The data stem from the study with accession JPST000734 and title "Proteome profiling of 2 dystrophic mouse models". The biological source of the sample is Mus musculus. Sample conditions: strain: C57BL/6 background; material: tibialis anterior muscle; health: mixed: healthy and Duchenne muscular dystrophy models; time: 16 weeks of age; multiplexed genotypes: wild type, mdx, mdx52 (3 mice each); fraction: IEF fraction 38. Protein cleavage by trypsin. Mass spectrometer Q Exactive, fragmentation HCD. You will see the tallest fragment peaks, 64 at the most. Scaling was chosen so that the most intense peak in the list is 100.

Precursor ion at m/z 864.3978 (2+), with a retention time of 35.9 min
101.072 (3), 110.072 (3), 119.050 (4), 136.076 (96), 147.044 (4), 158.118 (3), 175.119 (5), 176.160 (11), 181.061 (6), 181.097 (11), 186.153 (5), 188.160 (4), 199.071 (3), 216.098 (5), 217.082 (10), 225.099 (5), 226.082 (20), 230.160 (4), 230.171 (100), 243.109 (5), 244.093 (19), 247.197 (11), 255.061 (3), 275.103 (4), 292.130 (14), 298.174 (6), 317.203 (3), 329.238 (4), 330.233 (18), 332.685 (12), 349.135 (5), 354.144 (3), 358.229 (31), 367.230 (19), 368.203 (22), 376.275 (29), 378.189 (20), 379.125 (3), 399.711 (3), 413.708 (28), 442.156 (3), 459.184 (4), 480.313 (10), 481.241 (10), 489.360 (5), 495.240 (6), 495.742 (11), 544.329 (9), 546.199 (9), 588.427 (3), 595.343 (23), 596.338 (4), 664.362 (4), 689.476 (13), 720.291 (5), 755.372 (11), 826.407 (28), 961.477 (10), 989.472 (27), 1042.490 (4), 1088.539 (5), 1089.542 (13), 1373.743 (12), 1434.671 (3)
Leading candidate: (tmt)-HIDC(cam)AYVYQNES
Chance of being right: 99%
Next best: n/a
Molecular formula: C72[13C]4H111N18[15N]O25S
Matched intensity: 45%
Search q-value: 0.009
Protein: aldose reductase (Akr1b10, Q8BIV6)
Peptide ends: one end was not made by the enzyme
Residues the ladder does not order: Y8-Q9, N10-S12
Assigned peaks:
ion	m/z
Imm-Q	101.072
Imm-H	110.072
Imm-Y	136.076
y(2)-H2O	217.082
whole tag	230.171
y(3)	349.135
b(1)	367.230
y(4)-H2O	459.184
b(2)	480.313
b(6)++	495.240
b(3)	595.343
b(4)	755.372
b(5)	826.407
a(6)	961.477
b(6)	989.472
b(7)	1088.539